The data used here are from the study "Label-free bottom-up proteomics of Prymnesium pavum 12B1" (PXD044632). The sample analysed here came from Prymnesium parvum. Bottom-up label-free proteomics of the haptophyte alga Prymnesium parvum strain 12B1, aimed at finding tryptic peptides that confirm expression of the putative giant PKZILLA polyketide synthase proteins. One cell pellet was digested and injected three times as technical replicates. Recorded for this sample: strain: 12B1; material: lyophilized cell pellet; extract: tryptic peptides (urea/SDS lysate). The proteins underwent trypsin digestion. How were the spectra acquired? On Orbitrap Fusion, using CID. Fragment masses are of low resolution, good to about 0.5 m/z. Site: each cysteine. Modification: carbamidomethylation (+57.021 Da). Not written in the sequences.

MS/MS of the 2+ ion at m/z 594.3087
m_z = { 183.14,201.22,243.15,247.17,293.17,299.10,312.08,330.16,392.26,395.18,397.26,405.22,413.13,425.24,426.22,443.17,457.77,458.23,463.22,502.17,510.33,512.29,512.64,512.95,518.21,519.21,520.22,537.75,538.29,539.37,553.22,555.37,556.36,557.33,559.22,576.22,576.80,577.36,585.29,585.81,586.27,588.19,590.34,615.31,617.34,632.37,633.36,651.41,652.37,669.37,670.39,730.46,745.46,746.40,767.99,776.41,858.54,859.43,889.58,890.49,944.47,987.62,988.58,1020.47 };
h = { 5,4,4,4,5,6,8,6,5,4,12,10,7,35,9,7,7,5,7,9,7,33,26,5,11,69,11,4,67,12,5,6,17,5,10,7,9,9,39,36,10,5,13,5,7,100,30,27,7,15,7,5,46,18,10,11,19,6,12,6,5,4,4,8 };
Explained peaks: 405.22 = y3, 519.21 = y4, 632.37 = y5, 745.46 = y6, 858.54 = y7, 987.62 = y8, 201.22 = b2, 330.16 = b3, 443.17 = b4, 556.36 = b5, 669.37 = b6, 502.17 = y4-17, 615.31 = y5-17, 183.14 = b2-18, 312.08 = b3-18, 425.24 = b4-18, 538.29 = b5-18, 651.41 = b6-18, 585.29 = precursor-18(2+), 426.22 = b4-18 iso1, 520.22 = y4 iso1, 539.37 = b5-18 iso1, 557.33 = b5 iso1, 633.36 = y5 iso1, 652.37 = b6-18 iso1, 670.39 = b6 iso1, 746.40 = y6 iso1, 859.43 = y7 iso1
Ranked matches:
- EAELLLNEEK	99%
Formula: C51H86N12O20
Theoretical neutral mass: 1186.6081 Da
Precursor mass error: -4.4 ppm
Explained intensity: 64%
Backbone bonds with an ion: 6 of 9
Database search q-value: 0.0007
Protein: ribonuclease H (AB1Y20_023563, A0AB34JGM7)
Protein positions: 79-88
Protein's organism: Prymnesium parvum